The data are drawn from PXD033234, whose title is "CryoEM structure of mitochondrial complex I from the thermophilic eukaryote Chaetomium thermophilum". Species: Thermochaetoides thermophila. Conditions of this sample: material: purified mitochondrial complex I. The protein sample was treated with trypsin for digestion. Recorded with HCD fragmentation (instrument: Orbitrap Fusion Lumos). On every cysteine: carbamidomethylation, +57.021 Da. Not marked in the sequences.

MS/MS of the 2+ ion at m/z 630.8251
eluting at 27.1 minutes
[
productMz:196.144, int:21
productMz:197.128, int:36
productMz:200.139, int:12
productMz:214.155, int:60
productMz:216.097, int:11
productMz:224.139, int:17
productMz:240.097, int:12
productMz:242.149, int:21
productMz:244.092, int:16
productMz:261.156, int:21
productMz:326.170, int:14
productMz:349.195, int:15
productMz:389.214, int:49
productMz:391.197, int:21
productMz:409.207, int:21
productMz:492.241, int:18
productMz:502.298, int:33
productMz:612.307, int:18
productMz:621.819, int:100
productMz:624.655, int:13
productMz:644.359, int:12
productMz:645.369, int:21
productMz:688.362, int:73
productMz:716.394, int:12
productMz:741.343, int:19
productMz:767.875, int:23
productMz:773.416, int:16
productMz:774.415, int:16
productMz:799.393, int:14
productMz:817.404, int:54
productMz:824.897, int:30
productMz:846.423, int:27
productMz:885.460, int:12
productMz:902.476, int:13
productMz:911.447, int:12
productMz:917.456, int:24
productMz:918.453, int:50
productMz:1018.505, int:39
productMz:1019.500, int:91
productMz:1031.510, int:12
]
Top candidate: QLTTEGELGANK (prob. 99%)
PTMs: none
Elemental formula: C52H89N15O21
Mass error: -0.1 ppm
Protein: Cation-transporting ATPase-like protein (CTHT_0032200, G0S4Z4)
Location: 682-693
Taxon: Chaetomium thermophilum
Observed mass: 1259.636 Da
Peak annotations: y2 (261.156); y4 (389.214); y5 (502.298); y7 (688.362); y8 (817.404); y8²⁺ (409.207); y9 (918.453); y10 (1019.500); b2 (242.149); y8-H2O (799.393); b2-H2O (224.139); b3-NH3 (326.170); b7-H2O (741.343); b9-H2O (911.447); a2 (214.155); p-H2O²⁺ (621.819)